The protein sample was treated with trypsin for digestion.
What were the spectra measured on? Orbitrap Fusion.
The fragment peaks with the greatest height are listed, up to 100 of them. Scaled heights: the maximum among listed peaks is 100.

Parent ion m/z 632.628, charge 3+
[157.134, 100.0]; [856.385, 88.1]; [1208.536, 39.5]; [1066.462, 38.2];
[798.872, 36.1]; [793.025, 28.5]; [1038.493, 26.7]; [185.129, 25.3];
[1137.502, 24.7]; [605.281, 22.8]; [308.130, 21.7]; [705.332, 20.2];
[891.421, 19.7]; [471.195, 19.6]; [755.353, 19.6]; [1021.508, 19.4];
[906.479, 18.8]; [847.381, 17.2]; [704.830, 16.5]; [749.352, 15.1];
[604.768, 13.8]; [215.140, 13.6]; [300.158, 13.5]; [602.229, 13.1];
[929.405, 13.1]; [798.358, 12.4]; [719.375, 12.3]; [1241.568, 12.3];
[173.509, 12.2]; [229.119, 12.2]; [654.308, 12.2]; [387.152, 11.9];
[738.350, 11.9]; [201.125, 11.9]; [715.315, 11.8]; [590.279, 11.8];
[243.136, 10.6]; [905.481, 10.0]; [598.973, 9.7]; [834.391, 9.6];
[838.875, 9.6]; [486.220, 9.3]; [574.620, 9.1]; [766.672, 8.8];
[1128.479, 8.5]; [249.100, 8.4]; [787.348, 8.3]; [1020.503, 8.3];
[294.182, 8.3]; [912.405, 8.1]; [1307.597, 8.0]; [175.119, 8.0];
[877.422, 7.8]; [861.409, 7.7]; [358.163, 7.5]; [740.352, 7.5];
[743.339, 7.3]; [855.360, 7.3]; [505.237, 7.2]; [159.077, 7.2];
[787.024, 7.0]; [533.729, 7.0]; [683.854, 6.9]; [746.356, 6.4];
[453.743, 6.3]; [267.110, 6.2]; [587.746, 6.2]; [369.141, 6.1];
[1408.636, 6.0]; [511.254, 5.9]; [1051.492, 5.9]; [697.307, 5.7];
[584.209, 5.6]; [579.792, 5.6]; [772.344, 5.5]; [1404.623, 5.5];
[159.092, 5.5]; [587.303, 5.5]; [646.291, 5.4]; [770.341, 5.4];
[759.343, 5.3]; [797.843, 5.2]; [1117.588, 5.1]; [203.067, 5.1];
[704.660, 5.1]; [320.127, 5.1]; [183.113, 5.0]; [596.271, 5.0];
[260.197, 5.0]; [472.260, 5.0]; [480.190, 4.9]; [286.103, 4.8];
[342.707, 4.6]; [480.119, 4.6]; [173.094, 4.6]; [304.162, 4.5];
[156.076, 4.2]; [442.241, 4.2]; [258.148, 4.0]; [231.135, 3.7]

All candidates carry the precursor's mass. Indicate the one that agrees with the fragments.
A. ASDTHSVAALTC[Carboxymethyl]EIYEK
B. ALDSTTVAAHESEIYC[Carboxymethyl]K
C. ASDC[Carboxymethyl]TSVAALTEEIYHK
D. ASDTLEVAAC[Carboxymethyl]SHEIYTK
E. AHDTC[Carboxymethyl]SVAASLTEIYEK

Option B, ALDSTTVAAHESEIYC[Carboxymethyl]K. Matching the b and y ions to the spectrum gives 1 for A, 17 for B, 1 for C, 4 for D and 0 for E.

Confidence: 0.99
Ion assignments: 308.130 y2, 471.195 y3, 929.405 y7, 1066.462 y8, 533.729 y8++, 1137.502 y9, 1208.536 y10, 604.768 y10++, 1307.597 y11, 654.308 y11++, 1408.636 y12, 704.830 y12++, 755.353 y13++, 798.872 y14++, 856.385 y15++, 185.129 b2, 300.158 b3, 746.356 y13-H2O++, 847.381 y15-H2O++, 157.134 a2, 183.113 int(TV-H2O), 201.125 int(TV), 203.067 int(DS), 215.140 int(EI-CO), 229.119 int(LD), 243.136 int(EI), 249.100 int(HE-H2O), 267.110 int(HE), 705.332 y12++ M+1